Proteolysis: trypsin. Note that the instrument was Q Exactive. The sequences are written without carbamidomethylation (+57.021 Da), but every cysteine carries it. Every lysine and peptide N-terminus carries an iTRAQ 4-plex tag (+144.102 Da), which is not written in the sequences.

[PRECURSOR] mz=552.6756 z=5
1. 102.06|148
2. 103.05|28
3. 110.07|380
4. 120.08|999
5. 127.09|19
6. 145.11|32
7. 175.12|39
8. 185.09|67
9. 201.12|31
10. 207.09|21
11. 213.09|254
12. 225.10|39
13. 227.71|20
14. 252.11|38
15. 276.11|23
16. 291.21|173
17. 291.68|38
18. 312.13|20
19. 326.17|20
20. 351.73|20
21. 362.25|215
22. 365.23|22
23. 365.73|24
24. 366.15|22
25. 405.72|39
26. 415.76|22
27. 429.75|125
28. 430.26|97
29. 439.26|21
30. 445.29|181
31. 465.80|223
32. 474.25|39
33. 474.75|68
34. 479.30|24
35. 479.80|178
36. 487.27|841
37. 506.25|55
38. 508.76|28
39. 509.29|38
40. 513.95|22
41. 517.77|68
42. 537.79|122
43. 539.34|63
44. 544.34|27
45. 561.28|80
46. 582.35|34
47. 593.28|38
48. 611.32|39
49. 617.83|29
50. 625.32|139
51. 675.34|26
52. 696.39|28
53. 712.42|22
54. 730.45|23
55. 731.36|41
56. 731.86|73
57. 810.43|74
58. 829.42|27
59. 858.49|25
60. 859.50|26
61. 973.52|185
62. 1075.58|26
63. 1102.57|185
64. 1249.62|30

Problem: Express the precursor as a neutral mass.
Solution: First m/z − 1.00728, then × 5: 2758.342 Da.

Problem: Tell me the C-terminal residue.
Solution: The residue is lysine (K).

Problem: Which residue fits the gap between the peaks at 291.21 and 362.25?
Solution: The peaks are 71.04 apart, matching alanine (A) with residue mass 71.04.

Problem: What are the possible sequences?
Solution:
1. LRFPAEDEFPDLSSHNNHM(ox)AK, 0.99

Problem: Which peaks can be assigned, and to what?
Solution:
102.06,imm E
110.07,imm H
120.08,imm F
145.11,cleaved tag
185.09,internal-PD-28
201.12,internal-LS
207.09,internal-SH-18
213.09,internal-PD
225.10,internal-SH
252.11,internal-HN
291.21,y1
312.13,internal-SSH
326.17,internal-PDL
362.25,y2
365.23,b5^2+
366.15,internal-HNN
429.75,b6^2+
445.29,y3-64
474.25,y7-64^2+
487.27,b7^2+
506.25,y7^2+
509.29,y3
544.34,b3-17
561.28,y9-64^2+
582.35,y4-64
593.28,y9^2+
625.32,b9^2+
696.39,y5-64
712.42,b5-17
731.36,b11^2+
810.43,y6-64
858.49,b6
973.52,b7
1102.57,b8
1249.62,b9

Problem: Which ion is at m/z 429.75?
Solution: That peak, m/z 429.75, is b6^2+: the first 6 residues (LRFPAE), charge 2+.

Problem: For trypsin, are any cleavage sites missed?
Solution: 1, C-terminal to R2.